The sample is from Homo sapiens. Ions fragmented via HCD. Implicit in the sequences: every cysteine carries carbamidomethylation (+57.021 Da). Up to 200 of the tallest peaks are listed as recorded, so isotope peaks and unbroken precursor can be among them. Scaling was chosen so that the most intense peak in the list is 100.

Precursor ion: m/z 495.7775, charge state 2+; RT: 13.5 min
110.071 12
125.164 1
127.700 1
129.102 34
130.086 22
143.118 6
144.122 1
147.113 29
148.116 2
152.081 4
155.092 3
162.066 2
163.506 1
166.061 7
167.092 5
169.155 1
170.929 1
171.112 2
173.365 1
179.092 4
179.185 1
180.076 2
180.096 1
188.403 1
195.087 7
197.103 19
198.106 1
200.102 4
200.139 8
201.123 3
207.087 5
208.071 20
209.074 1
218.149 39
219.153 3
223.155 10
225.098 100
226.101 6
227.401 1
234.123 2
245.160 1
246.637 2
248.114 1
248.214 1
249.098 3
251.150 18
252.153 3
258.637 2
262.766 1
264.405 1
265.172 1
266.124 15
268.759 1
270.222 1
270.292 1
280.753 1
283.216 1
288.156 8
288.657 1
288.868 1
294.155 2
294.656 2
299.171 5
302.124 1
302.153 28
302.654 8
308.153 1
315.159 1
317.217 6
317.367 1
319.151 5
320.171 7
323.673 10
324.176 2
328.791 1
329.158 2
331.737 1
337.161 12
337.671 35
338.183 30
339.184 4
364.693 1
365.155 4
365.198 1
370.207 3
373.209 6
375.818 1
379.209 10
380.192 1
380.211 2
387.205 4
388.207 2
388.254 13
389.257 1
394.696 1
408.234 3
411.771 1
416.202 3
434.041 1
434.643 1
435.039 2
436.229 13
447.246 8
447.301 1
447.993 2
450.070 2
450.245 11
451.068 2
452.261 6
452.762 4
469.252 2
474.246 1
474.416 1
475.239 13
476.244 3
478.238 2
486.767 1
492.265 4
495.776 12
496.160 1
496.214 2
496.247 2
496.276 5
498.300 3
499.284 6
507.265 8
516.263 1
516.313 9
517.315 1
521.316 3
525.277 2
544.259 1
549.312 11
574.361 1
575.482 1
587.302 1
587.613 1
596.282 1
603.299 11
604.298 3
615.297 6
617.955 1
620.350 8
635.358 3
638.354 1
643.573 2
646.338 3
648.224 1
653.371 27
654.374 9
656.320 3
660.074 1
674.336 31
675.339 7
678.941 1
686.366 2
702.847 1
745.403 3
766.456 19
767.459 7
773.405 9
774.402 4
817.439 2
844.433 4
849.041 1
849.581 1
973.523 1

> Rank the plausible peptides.
1. SHLHQAVAK (confidence 0.99)

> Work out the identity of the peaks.
110.071 immonium H, 129.102 y1-H2O, 130.086 y1-NH3, 143.118 int(AV-CO), 144.122 int(AV-CO) iso1, 147.113 y1, 148.116 y1 iso1, 171.112 int(AV), 197.103 a2, 198.106 a2 iso1, 200.102 int(QA), 200.139 y2-H2O, 201.123 y2-NH3, 207.087 b2-H2O, 218.149 y2, 219.153 y2 iso1, 223.155 int(HL-CO), 225.098 b2, 226.101 b2 iso1, 251.150 int(HL), 252.153 int(HL) iso1, 266.124 int(HQ), 299.171 int(QAV), 302.153 b5++, 302.654 b5++ iso1, 317.217 y3, 320.171 b3-H2O, 329.158 b6-NH3++, 337.161 int(HQA), 337.671 b6++, 338.183 b3, 339.184 b3 iso1, 370.207 int(QAVA), 379.209 int(LHQ), 380.211 int(LHQ) iso1, 387.205 b7++, 388.207 int(HLH), 388.254 y4, 389.257 y4 iso1, 436.229 int(HQAV), 447.246 a4, 450.245 int(LHQA), 452.261 y8++, 452.762 y8++ iso1, 475.239 b4, 476.244 b4 iso1, 486.767 p-H2O++, 495.776 p++, 499.284 y5-NH3, 516.263 int(HLHQ), 516.313 y5, 517.315 y5 iso1, 603.299 b5, 604.298 b5 iso1, 646.338 a6, 653.371 y6, 654.374 y6 iso1, 656.320 b6-H2O, 674.336 b6, 675.339 b6 iso1, 766.456 y7, 767.459 y7 iso1, 773.405 b7, 774.402 b7 iso1, 844.433 b8

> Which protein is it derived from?
Cytochrome b-c1 complex subunit 2, mitochondrial (UQCRC2, P22695), residues 307 to 315.

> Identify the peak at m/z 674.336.
m/z: 674.336 | Ion: b6 | Description: the first 6 residues (SHLHQA), charge 1+

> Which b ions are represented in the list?
b2, b3, b4, b5, b6, b7 and b8.